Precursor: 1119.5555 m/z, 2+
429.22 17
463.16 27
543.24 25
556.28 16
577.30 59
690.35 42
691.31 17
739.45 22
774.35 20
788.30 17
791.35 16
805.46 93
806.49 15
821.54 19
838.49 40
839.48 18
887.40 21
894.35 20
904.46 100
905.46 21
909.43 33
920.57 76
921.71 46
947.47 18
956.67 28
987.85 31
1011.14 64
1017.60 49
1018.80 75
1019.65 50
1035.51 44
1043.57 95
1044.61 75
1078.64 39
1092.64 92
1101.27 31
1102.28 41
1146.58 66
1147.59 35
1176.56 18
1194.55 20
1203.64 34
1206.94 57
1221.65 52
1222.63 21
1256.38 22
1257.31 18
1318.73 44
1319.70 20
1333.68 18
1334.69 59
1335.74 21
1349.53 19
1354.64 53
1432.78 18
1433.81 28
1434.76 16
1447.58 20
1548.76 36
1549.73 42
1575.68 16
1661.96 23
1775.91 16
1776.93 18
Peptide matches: unassigned
Neutral mass: 2237.096 Da

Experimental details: Derived from Saccharomyces cerevisiae. Conditions of this sample: material: Snf2-GFP affinity purification; extract: GFP nanobody pull-down, in-gel trypsin digest. The proteins had been digested by trypsin. Data acquired on Orbitrap Fusion. Fragments were measured at unit resolution, so match them within 0.5 m/z.